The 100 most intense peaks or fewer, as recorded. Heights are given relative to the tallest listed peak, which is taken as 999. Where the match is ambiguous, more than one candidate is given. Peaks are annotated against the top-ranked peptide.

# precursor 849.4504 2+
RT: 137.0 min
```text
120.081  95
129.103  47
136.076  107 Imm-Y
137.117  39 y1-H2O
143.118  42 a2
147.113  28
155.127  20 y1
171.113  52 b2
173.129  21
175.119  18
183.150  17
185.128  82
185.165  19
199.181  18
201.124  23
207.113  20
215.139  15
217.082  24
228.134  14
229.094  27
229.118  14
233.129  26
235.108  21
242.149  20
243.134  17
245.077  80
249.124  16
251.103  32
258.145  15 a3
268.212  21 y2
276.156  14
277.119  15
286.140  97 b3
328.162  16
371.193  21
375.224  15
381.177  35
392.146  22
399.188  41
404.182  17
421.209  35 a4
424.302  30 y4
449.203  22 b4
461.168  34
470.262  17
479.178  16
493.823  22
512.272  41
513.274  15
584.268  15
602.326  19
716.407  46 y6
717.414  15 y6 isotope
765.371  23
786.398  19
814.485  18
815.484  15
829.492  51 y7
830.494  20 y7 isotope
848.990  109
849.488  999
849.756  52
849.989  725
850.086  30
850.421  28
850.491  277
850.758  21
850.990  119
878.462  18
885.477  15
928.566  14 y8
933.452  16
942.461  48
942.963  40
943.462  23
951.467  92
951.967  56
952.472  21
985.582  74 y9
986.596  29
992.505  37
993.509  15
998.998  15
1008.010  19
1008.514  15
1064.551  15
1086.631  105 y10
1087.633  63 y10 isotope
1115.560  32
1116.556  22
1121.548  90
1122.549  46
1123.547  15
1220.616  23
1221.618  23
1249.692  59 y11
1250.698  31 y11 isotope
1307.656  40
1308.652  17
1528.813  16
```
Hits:
1. GLDYYTGVIYEGVLK[+8.0142] (99%)
Modifications: a heavy SILAC label on K15 | Monoisotopic mass: 1696.8803 Da | Mass error: +3.5 ppm | Explained intensity: 18% | Bond coverage: 11 of 14 | From protein: histidine--tRNA ligase (HisRS, Q8IQX8) | Observed mass: 1696.886 Da

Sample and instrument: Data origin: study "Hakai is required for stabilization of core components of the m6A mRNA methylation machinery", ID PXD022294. The sample material stems from Drosophila melanogaster. The sample: strain: S2R+; material: cells; silac mix: Hakai knockdown (heavy) vs lacZ control knockdown (light), forward. enzyme=trypsin. Precursors were fragmented using HCD; instrument: Q Exactive Plus.